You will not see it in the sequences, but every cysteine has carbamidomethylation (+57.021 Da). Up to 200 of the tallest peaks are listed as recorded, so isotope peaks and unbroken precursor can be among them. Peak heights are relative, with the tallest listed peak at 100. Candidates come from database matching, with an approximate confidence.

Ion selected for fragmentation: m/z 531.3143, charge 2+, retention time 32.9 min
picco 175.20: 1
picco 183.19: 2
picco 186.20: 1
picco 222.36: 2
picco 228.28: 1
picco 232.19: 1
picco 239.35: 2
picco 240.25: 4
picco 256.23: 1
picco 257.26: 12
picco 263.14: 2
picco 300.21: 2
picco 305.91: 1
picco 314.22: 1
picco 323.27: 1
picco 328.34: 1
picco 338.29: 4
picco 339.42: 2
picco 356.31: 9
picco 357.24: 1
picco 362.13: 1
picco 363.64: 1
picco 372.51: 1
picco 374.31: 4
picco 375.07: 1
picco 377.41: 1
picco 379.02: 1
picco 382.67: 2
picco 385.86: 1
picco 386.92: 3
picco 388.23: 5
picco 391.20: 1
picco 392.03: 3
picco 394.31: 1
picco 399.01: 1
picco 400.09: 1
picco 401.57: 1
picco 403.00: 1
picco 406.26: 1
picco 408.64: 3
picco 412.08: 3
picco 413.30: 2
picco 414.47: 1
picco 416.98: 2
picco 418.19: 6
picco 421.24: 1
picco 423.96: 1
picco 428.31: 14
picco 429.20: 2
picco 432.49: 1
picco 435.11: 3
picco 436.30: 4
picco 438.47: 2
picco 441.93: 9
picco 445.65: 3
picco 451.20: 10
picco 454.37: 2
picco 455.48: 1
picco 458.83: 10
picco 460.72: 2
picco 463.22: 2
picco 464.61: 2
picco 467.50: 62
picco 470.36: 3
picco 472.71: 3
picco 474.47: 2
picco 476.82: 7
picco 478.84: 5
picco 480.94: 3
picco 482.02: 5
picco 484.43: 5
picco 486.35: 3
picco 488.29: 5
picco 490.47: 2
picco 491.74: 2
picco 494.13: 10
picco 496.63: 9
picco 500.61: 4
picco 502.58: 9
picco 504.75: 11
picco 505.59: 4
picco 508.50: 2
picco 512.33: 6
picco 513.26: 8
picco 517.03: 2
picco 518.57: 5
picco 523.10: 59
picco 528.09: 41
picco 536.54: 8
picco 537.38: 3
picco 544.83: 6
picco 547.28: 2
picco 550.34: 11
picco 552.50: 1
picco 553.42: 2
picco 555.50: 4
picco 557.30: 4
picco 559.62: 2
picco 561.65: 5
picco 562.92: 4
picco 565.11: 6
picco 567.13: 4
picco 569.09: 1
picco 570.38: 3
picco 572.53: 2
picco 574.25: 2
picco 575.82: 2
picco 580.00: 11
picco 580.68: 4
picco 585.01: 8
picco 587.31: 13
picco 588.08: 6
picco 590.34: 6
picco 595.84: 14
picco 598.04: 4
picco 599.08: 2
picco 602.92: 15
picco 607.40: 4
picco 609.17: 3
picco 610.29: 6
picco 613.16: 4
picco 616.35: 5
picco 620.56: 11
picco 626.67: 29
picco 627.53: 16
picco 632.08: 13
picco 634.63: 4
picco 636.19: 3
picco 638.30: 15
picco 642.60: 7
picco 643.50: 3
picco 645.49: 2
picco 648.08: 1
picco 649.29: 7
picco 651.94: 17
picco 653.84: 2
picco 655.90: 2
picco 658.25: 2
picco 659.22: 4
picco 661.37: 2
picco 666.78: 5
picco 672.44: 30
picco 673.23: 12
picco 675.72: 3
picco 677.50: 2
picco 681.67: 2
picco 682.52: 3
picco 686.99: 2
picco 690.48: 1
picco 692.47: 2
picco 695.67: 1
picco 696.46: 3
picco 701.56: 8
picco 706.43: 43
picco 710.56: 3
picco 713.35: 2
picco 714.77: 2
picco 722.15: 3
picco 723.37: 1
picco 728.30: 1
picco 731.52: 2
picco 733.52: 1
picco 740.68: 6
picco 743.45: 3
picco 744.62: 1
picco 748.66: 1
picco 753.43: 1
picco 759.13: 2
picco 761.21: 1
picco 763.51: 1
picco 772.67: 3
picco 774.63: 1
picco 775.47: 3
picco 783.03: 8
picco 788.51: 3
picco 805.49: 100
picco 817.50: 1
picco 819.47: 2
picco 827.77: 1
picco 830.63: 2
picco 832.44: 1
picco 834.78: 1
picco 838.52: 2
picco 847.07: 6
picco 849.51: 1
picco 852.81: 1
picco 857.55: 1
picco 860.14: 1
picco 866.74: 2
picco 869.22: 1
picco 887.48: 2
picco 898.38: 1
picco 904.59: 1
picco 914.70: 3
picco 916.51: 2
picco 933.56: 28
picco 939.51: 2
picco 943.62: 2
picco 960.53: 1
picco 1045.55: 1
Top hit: KKVGVNGFGR
Estimated confidence: secure
Cleavages seen: 6 of 9
Order not fixed by the main ion series: G4-V5, G7-G9
Peak annotations: 436.30 y4, 550.34 y5, 706.43 y7, 805.49 y8, 933.56 y9, 467.50 y9++, 257.26 b2, 356.31 b3, 512.33 b5, 887.48 b9, 788.51 y8-NH3, 916.51 y9-NH3, 240.25 b2-NH3, 338.29 b3-H2O, 357.24 b3 13C

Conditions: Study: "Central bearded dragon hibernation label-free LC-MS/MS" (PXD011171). Biological source: Pogona vitticeps. Protease for the digest: trypsin. Instrument = Orbitrap Fusion Lumos. Fragments were measured at unit resolution, so match them within 0.5 m/z.